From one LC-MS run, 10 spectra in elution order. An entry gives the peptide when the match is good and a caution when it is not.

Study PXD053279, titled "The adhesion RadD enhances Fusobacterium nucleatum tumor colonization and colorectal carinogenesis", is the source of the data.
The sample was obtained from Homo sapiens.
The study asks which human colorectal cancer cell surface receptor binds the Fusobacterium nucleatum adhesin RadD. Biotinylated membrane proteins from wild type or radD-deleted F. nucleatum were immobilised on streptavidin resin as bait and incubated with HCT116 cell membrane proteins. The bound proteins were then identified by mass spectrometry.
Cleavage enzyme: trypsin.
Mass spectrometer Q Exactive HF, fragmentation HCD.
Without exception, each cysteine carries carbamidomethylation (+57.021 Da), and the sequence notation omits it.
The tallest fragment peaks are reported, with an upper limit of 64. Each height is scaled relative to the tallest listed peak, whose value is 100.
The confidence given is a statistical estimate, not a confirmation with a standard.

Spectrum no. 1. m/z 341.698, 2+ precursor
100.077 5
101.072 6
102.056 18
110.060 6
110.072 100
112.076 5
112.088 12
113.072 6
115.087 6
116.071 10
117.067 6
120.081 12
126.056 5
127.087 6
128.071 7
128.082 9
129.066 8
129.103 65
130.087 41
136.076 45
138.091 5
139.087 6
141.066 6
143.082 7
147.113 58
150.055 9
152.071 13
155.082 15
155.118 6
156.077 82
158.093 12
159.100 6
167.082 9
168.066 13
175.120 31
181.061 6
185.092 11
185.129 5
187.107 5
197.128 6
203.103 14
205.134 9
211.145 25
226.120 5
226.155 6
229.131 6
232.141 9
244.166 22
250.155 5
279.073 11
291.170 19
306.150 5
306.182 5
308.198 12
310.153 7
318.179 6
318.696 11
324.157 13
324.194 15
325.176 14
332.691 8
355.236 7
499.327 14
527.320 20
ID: no confident match

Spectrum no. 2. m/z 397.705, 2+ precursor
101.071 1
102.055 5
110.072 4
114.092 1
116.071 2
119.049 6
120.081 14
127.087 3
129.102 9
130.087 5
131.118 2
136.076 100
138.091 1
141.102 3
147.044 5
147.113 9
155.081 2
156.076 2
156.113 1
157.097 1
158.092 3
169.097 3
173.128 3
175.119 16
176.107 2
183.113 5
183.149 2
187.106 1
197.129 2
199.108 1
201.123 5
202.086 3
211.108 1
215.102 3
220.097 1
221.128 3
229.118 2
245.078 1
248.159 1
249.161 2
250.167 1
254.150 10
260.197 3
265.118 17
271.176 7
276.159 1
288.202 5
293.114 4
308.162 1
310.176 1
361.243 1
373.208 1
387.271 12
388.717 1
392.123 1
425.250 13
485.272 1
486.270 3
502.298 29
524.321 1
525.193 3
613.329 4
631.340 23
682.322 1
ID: unassigned

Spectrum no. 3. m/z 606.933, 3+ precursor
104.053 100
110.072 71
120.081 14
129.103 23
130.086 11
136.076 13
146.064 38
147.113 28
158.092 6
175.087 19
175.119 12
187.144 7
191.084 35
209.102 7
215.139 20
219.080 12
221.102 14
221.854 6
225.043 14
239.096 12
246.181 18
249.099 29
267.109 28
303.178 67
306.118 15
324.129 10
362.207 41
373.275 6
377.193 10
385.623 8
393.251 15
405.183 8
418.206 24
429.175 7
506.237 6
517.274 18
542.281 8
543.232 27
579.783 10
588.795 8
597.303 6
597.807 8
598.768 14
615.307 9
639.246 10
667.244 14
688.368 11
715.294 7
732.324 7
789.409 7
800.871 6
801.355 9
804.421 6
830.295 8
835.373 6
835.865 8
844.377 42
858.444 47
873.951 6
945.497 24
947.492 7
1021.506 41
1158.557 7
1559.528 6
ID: no peptide assigned

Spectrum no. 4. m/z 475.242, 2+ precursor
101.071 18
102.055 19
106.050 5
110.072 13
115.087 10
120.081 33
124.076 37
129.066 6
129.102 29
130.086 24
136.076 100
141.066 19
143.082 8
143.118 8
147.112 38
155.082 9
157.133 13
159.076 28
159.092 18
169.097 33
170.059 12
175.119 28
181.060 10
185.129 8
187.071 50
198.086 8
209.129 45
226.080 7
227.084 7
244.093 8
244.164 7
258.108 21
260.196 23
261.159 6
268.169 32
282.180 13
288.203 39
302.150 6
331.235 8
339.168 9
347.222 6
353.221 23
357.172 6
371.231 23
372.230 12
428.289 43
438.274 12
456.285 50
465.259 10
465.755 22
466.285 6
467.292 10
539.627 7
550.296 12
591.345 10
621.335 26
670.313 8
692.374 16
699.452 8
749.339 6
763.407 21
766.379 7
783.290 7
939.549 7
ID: GEAAAFDLR (85%)
Modified residues: none; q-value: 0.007
Identified fragments:
m/z 175.119: y1
m/z 288.203: y2
m/z 550.296: y4
m/z 621.335: y5
m/z 692.374: y6
m/z 763.407: y7
m/z 187.071: b2
m/z 258.108: b3
m/z 159.076: a2
m/z 102.055: imm. E
m/z 120.081: imm. F

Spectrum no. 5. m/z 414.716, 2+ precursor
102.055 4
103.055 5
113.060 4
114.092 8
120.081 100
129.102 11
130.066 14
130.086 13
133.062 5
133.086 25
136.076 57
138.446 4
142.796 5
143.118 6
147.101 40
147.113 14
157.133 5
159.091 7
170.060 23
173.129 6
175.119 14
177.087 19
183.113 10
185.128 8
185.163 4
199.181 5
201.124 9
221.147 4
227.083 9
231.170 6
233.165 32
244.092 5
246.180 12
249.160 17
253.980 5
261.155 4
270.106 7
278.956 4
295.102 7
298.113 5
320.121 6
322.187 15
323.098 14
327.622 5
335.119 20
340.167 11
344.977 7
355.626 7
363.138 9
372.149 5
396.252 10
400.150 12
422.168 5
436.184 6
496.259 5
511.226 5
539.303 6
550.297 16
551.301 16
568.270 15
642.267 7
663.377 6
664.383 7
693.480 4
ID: no peptide assigned

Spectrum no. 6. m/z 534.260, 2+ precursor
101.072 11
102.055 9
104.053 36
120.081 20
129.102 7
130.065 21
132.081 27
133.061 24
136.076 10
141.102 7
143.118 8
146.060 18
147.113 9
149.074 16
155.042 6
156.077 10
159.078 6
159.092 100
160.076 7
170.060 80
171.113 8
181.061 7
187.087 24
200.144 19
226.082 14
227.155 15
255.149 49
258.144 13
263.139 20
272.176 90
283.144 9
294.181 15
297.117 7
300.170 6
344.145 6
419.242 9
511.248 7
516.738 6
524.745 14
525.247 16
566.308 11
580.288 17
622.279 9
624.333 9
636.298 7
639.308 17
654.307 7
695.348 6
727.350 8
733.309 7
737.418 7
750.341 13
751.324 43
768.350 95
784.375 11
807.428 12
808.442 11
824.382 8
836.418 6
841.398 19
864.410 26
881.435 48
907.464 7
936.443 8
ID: unidentified

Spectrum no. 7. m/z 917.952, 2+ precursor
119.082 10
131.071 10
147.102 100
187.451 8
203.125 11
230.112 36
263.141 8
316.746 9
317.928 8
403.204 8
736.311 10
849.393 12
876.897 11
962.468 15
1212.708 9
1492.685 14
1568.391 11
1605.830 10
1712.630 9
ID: no confident match

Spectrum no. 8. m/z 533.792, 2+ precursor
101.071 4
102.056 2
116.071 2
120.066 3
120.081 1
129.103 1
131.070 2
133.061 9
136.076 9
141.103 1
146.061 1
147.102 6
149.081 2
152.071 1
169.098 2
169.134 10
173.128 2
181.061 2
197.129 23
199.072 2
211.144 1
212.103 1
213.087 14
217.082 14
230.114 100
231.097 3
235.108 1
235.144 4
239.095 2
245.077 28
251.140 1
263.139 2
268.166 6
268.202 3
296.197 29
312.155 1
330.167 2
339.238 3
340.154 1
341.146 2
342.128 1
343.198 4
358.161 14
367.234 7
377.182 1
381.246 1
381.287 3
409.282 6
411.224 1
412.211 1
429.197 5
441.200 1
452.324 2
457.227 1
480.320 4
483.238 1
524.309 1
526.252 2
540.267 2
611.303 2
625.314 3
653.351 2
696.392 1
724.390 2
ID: no confident match

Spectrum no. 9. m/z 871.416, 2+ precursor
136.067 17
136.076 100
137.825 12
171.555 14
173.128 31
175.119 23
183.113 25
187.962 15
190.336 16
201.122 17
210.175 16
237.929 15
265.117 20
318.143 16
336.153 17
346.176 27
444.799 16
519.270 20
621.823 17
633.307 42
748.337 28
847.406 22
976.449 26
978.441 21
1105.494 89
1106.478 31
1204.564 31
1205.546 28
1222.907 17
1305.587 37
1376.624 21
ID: no peptide assigned

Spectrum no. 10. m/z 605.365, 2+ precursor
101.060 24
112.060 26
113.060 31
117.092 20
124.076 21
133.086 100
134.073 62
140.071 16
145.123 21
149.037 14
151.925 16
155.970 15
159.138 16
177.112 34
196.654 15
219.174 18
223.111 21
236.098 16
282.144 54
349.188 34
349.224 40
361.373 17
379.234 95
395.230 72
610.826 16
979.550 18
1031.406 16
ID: no confident match